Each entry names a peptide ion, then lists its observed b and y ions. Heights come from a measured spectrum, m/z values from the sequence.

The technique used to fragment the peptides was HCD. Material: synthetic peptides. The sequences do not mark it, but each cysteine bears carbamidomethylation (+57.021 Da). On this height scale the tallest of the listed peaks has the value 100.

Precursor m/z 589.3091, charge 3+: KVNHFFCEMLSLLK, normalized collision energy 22
147.1128 44 y1
228.1707 4 b2
240.1399 7 b4++
260.1969 21 y2
313.6741 28 b5++
342.2136 3 b3
352.7224 7 y6++
373.2809 9 y3
387.2083 100 b6++
417.2437 3 y7++
460.3130 45 y4
467.2236 89 b7++
479.2725 50 b4
497.2590 31 y8++
531.7449 87 b8++
570.7932 43 y9++
573.3970 64 y5
597.2651 57 b9++
626.3409 37 b5
644.3275 31 y10++
653.8072 27 b10++
697.3232 32 b11++
704.4375 58 y6
712.8569 17 y11++
753.8652 20 b12++
769.8784 30 y12++
773.4093 18 b6
810.4073 28 b13++
819.4125 61 y13++
833.4801 61 y7
933.4399 3 b7
993.5107 69 y8
1062.4825 5 b8
1140.5792 22 y9
1287.6476 2 y10

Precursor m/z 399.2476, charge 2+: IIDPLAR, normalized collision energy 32
175.1190 8 y1
227.1754 4 b2
228.6501 3 y4++
246.1561 2 y2
286.1635 1 y5++
342.2024 2 b3
359.2401 2 y3
456.2929 100 y4
571.3198 19 y5
684.4039 7 y6

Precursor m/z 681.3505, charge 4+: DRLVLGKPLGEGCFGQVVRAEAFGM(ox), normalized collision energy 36
166.0532 100 y1
223.0747 97 y2
272.1353 6 b2
370.1431 14 y3
385.2194 3 b3
440.2742 10 b8++
484.2878 16 b4
496.8162 10 b9++
525.3269 4 b10++
589.8482 7 b11++
597.3719 26 b5
618.3589 7 b12++
654.3933 19 b6
694.7141 7 b19+++
698.3743 14 b13++
718.3931 7 b20+++
761.4073 56 b21+++
771.9085 5 b14++
782.4883 44 b7
785.0864 50 b22+++
800.4193 3 b15++
834.1091 7 b23+++
853.1163 9 b24+++
864.4485 10 b16++
896.4294 7 y8
995.4979 4 y9
1141.6073 8 b21++
1177.1259 10 b22++

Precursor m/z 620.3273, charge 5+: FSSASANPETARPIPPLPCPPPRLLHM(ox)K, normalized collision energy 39
147.1128 16 y1
235.1077 34 b2
294.1482 28 y2
322.1397 11 b3
329.1913 7 y5++
393.1768 8 b4
454.5775 8 y11+++
455.7682 5 y7++
480.2089 3 b5
504.2946 30 y8++
551.2460 7 b6
552.8210 100 y9++
556.9741 2 y14+++
610.2888 8 b12++
632.8363 15 y10++
658.8151 4 b13++
665.2889 11 b7
681.3627 20 y11++
715.3572 13 b14++
813.4764 2 y6
834.9575 3 y14++
910.5291 11 y7
1007.5819 17 y8
1104.6346 39 y9
1168.6401 3 y20++
1264.6653 3 y10
1361.7180 5 y11
1429.7070 2 b14

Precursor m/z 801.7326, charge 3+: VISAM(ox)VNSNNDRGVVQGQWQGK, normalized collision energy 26
147.1128 5 y1
213.1598 19 b2
518.2643 6 b5
518.2722 6 y4
621.8387 7 y11++
703.3522 10 y6
793.3951 10 y14++
836.9111 13 y15++
893.9326 34 y16++
943.4629 29 b18++
943.4668 29 y17++
1016.9845 19 y18++
1046.4935 12 b10
1052.5031 10 y19++
1096.0190 100 y20++
1242.6702 7 y11

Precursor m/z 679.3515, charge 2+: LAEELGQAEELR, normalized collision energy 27
175.1190 6 y1
185.1284 34 b2
288.2030 9 y2
314.1711 17 b3
401.7063 1 y7++
417.2456 9 y3
443.2137 33 b4
458.2484 5 y8++
522.7697 1 y9++
546.2882 14 y4
556.2977 10 b5
587.2910 6 y10++
613.3192 2 b6
617.3253 29 y5
622.8095 2 y11++
741.3777 3 b7
745.3839 15 y6
802.4053 100 y7
812.4149 2 b8
915.4894 35 y8
941.4575 1 b9
1044.5320 19 y9
1070.5000 1 b10
1173.5746 13 y10
1183.5841 1 b11
1244.6117 5 y11